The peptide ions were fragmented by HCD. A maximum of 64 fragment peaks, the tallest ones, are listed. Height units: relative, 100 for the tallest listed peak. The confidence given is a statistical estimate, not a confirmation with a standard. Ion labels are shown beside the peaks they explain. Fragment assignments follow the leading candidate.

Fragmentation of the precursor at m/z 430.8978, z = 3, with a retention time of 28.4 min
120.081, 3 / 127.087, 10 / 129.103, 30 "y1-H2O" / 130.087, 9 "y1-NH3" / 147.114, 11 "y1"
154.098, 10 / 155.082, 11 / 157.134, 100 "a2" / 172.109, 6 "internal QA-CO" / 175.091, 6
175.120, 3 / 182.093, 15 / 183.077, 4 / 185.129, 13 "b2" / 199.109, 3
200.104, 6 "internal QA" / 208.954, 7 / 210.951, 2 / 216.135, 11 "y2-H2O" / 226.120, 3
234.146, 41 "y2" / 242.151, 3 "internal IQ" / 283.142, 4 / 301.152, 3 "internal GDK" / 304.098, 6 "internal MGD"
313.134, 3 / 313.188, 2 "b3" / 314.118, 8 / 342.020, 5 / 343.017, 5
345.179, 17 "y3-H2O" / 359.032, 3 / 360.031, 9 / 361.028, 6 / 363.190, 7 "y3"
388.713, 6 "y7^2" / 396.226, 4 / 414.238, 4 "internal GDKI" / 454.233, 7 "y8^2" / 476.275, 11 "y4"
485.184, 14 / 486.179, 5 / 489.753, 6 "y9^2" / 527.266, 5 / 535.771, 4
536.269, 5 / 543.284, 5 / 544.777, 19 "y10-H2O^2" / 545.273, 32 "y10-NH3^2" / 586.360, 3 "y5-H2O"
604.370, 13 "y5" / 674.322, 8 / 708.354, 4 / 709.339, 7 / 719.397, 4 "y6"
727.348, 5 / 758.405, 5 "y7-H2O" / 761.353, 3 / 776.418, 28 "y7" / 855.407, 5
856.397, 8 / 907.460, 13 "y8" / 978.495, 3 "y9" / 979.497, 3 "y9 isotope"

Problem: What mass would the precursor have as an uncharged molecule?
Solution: The expression (m/z − 1.00728) × 3 evaluates to 1289.672 Da.

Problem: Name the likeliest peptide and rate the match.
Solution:
  AIQAMGDKIESK (99%)

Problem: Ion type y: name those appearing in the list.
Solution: y1, y2, y3, y4, y5, y6, y7, y8 and y9.

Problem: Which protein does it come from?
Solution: Propionyl-CoA carboxylase alpha chain, mitochondrial (PCCA, P05165), residues 170 to 181.

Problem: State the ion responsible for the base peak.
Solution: The m/z 157.134 peak is a2, meaning the first 2 residues (AI), charge 1+, minus CO.